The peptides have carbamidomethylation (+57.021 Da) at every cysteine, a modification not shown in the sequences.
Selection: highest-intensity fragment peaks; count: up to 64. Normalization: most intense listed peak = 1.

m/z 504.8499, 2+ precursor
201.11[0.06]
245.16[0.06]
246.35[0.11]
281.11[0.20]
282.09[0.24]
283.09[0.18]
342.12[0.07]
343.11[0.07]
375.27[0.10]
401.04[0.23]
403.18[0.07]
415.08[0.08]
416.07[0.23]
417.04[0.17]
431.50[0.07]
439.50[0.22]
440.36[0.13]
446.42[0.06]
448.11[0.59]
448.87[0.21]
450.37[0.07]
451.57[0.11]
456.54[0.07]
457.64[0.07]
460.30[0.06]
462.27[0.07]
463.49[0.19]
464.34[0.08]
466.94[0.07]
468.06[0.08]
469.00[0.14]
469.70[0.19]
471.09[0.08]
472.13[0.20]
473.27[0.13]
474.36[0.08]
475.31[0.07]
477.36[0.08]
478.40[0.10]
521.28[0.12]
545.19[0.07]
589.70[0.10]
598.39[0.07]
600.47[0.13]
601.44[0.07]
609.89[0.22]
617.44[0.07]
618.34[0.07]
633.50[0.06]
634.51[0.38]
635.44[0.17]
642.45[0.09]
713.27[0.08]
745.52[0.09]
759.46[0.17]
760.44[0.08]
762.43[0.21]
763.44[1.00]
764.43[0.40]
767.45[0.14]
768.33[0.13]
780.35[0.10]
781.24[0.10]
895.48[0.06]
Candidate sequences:
#1 IK[+4.0251]EIAVTVK[+4.0251] | confident, 99%
Precursor mass error: +2.2 ppm
Share of listed intensity explained: 38%
From protein: T-complex protein 1 subunit eta (CCT7, Q99832)
Location: 136-144
Species: Homo sapiens
Neutral mass: 1007.685 Da
Stretches of unproven order: V6-T7, V8-K9
Ion assignments: 246.35 -> b2+, 375.27 -> b3+, 448.11 -> y8++, 450.37 -> y4+, 460.30 -> a4+, 521.28 -> y5+, 617.44 -> y6-NH3+, 634.51 -> y6+, 635.44 -> y6+ 13C, 745.52 -> y7-H2O+, 759.46 -> b7+, 760.44 -> b7+ 13C, 763.44 -> y7+, 764.43 -> y7+ 13C, 895.48 -> y8+

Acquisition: The analysed material came from Homo sapiens. Sample conditions: strain: RPE-1; material: cell lysate; extract: GFP nanotrap immunoprecipitation; silac channels: GFP (light), GFP-SNX3 (medium), GFP-SNX12 (heavy). Enzyme used for proteolysis: trypsin. Acquired on LTQ Orbitrap Velos with CID. Fragment m/z values are accurate only to about 0.5.